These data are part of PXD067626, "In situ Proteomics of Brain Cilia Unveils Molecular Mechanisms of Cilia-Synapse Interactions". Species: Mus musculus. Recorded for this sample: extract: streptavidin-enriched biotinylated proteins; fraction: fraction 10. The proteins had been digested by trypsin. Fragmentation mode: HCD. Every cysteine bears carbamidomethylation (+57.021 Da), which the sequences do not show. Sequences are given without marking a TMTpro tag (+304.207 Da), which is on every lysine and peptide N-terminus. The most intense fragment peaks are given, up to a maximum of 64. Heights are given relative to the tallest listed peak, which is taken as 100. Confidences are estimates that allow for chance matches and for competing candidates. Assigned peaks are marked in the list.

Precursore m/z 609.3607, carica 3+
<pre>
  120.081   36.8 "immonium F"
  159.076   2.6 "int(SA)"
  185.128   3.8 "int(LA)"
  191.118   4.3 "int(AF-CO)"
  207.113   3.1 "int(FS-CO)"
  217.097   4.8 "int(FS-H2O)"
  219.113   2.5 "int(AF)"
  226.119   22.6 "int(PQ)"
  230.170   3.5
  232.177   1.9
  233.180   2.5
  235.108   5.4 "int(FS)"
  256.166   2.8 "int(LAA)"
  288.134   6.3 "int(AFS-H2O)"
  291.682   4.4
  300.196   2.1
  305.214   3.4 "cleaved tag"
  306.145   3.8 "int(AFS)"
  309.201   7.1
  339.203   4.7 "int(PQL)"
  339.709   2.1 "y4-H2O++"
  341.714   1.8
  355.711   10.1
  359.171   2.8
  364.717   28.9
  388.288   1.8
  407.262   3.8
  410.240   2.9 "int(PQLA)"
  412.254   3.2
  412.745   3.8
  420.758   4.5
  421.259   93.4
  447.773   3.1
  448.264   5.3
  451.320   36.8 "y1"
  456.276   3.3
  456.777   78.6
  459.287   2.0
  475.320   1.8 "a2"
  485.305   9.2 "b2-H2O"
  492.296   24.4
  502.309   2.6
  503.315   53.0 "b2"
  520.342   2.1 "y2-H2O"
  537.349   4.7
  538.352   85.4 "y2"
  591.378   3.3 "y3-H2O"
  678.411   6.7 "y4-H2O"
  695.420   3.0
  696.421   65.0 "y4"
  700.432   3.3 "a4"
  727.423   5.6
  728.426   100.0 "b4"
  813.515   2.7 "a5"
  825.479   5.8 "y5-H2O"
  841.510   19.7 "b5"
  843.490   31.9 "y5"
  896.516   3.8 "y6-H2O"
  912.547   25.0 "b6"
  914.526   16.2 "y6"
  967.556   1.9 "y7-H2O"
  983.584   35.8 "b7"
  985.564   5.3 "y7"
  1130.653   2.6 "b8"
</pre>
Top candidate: PTPQLAAFSASK, high
Modifications: only the fixed ones; Chemical formula: C71[13C]14H138N16[15N]4O23; Mass error: +0.4 ppm; Bonds covered: 8 of 11; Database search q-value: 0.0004; From protein: Inactive hydroxysteroid dehydrogenase-like protein 1 (Hsdl1, Q8BTX9); Position in protein: 211-222; Neutral mass: 1825.060 Da